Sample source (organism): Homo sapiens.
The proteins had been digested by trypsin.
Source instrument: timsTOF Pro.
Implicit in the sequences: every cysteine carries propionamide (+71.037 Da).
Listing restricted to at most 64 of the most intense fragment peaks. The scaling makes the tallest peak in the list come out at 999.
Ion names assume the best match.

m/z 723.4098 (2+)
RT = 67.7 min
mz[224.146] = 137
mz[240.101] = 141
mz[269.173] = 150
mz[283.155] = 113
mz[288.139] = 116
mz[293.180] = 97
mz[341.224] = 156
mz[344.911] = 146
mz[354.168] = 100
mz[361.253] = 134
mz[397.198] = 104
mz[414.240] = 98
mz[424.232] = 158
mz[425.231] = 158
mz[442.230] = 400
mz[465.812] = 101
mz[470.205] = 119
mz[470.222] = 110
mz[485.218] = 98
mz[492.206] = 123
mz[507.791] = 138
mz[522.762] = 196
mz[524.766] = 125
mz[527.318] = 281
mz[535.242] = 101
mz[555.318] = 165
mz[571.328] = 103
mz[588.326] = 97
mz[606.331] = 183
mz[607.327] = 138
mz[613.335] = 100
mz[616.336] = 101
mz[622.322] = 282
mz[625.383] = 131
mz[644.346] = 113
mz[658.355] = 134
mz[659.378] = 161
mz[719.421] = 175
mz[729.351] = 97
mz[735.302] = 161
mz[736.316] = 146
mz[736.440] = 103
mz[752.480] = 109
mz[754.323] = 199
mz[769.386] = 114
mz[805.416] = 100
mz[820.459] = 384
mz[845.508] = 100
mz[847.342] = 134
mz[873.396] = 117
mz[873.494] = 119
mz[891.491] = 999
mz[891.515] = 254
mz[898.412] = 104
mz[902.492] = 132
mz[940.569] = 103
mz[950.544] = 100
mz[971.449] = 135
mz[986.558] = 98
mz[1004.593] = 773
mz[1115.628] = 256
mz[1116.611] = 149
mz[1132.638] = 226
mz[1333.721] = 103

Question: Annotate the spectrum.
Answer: {"442.230": "b4", "527.318": "a5", "555.318": "b5", "588.326": "y5-H2O", "606.331": "y5", "658.355": "y12-NH3 2+", "719.421": "y6", "820.459": "y7", "873.494": "y8-H2O", "891.491": "y8", "986.558": "y9-H2O", "1004.593": "y9", "1115.628": "y10-NH3", "1132.638": "y10"}

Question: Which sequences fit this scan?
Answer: LAEQIATLCATLK
Confidence: 99%

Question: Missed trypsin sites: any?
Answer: No missed cleavages.